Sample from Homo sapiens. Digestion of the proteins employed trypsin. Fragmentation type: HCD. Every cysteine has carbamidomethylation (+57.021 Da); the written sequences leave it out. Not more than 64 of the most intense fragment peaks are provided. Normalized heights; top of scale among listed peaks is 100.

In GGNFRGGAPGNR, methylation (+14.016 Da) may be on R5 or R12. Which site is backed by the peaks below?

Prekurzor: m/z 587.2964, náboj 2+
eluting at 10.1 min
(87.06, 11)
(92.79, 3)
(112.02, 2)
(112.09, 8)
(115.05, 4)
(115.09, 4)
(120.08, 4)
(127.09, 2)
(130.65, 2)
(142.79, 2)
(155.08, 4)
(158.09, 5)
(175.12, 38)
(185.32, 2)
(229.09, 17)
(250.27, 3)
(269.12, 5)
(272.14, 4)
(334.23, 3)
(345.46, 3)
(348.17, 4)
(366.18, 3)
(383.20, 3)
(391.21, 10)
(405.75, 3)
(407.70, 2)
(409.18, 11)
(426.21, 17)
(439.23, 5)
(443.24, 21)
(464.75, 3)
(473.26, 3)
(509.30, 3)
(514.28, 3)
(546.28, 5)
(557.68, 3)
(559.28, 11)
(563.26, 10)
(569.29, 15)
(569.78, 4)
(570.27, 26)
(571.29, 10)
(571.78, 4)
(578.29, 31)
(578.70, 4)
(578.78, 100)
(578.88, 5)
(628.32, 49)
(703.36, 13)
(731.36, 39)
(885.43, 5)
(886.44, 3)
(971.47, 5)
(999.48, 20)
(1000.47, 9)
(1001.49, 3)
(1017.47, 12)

GGNFR[Methyl]GGAPGNR, with R5 as the site. The ion evidence from y1 at 175.12, y7 at 628.32 and b8 at 731.36 matches a modified R5 and not a modification on R12.

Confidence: 0.99
Peak annotations:
| m/z | ion |
|---|---|
| 175.12 | y1 |
| 443.24 | y4 |
| 514.28 | y5 |
| 571.29 | y6 |
| 628.32 | y7 |
| 473.26 | y9^2 |
| 115.05 | b2 |
| 229.09 | b3 |
| 546.28 | b5 |
| 731.36 | b8 |
| 366.18 | b8^2 |
| 885.43 | b10 |
| 999.48 | b11 |
| 158.09 | y1-17 |
| 272.14 | y2-17 |
| 426.21 | y4-17 |
| 391.21 | y8-17^2 |
| 464.75 | y9-17^2 |
| 87.06 | a2 |
| 703.36 | a8 |
| 578.29 | precursor-18^2 |
| 578.78 | precursor-17^2 |
| 127.09 | internal PG-28 |
| 155.08 | internal PG |
| 269.12 | internal PGN |
| 112.09 | immonium R-17 |
| 120.08 | immonium F |